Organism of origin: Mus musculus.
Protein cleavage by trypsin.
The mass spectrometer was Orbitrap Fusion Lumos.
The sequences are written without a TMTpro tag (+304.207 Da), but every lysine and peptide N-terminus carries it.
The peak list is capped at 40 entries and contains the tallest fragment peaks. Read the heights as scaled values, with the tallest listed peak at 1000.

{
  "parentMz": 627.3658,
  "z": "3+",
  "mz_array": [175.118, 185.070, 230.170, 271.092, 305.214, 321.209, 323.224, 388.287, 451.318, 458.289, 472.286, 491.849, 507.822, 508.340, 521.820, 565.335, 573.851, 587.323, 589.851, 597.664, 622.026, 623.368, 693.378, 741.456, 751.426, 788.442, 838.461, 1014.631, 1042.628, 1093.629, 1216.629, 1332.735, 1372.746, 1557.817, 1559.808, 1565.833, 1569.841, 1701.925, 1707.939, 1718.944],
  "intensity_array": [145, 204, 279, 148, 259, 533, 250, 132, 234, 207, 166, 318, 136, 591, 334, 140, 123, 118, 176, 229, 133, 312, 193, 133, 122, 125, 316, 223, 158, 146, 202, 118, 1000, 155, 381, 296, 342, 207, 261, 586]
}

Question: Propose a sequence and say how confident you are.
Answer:
- SRPLNAVSQDGK, 99%

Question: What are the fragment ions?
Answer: 305.214 = intact tag | 451.318 = y1 | 472.286 = b6(2+) | 508.340 = y2 | 521.820 = b7(2+) | 565.335 = b8(2+) | 623.368 = y3 | 741.456 = b4-NH3 | 751.426 = y4 | 838.461 = y5 | 1014.631 = a7 | 1042.628 = b7 | 1332.735 = y10 | 1372.746 = b10

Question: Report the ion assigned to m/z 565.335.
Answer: m/z 565.335 corresponds to b8(2+), i.e. the first 8 residues (SRPLNAVS), charge 2+.

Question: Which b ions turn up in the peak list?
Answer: b6, b7, b8 and b10.